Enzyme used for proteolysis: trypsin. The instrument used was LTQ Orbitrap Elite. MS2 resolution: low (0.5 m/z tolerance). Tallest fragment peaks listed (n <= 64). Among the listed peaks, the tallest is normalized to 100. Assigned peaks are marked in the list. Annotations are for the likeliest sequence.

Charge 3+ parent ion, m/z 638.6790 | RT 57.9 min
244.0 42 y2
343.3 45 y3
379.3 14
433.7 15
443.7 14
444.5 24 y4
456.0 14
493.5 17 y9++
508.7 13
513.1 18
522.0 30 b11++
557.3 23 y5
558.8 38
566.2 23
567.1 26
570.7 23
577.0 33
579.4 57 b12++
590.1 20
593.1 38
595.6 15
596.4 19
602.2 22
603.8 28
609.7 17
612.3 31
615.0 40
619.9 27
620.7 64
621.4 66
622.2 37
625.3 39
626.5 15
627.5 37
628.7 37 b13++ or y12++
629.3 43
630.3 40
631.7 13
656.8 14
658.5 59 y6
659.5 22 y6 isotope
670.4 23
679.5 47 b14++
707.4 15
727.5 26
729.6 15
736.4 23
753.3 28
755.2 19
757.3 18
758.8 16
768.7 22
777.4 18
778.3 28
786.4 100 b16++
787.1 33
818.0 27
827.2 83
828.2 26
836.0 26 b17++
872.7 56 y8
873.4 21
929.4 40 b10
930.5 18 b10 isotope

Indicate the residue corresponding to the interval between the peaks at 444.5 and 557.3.
That is a gap of 112.8, so it matches leucine or isoleucine (L/I) (residue mass 113.1).

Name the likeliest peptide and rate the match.
AGNAKSEDGVLDVTLTVPK, secure